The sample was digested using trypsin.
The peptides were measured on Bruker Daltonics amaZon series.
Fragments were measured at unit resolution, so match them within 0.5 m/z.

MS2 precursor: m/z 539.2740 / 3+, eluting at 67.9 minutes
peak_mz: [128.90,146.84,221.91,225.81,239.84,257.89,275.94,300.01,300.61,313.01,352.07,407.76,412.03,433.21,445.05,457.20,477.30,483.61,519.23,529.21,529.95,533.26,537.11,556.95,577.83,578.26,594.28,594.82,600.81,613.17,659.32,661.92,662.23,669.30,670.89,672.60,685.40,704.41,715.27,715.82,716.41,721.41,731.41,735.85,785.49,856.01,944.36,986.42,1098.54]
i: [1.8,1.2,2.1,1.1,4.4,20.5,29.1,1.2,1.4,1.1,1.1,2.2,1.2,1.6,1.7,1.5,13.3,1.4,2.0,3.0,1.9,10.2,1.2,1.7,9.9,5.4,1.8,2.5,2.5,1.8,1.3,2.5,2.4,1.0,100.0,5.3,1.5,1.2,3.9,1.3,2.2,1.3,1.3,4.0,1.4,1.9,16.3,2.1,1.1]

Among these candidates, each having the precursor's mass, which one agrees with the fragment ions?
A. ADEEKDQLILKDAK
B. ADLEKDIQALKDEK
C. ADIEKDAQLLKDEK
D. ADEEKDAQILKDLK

Choice B (ADLEKDIQALKDEK).

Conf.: 99%
Fragment ions:
  670.89 b12^2
  275.94 y2
  257.89 y2-H2O
  944.36 y8
  477.30 y12^3
  533.26 precursor-H2O^3
  735.85 b13^2
  715.27 y12^2
  529.21 a5
  661.92 b12-H2O^2
  594.82 y10^2